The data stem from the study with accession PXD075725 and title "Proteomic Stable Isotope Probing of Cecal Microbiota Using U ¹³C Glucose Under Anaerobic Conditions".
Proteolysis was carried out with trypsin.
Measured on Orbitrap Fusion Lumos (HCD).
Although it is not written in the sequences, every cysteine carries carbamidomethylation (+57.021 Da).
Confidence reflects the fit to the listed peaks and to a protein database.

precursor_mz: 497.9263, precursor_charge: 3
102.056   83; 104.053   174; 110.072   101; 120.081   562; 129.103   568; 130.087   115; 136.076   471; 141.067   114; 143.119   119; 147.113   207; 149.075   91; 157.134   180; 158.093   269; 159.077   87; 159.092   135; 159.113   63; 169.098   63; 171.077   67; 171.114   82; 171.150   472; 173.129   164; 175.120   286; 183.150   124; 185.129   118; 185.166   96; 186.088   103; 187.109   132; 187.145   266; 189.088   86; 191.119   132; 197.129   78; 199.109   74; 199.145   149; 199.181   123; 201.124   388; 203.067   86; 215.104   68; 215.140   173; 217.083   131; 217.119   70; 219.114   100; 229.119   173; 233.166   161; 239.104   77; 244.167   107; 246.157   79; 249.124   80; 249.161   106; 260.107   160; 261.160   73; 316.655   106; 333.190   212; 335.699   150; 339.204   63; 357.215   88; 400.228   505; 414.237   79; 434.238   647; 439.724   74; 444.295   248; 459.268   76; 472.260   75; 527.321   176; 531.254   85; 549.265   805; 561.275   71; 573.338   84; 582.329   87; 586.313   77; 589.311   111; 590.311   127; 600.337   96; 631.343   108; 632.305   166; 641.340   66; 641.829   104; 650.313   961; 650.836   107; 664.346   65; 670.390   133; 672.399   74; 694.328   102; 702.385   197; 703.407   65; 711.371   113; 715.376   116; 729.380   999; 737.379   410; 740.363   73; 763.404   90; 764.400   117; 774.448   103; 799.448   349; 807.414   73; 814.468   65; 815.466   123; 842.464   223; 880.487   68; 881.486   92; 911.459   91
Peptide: KIDGISDITDTSAR
ID confidence: 0.99
Molecular formula: C61H106N18O25
Calculated mass: 1490.7577 Da
Error: -0.4 ppm
Backbone bonds with an ion: 10 of 13
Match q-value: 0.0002
Precursor neutral mass: 1490.757 Da
Order not shown by the fragments: K1-D3, S6-D7
Fragment assignments:
729.380,b7
650.313,y6
549.265,y5
434.238,y4
175.120,y1
158.093,y1-NH3
842.464,b8
333.190,y3
527.321,b5
632.305,y6-H2O
711.371,b7-H2O
316.655,y6-H2O++
763.404,y7
357.215,b3
531.254,y5-H2O
414.237,b4
246.157,y2
472.260,b9++
199.109,b4-NH3++
814.468,a8
339.204,b3-H2O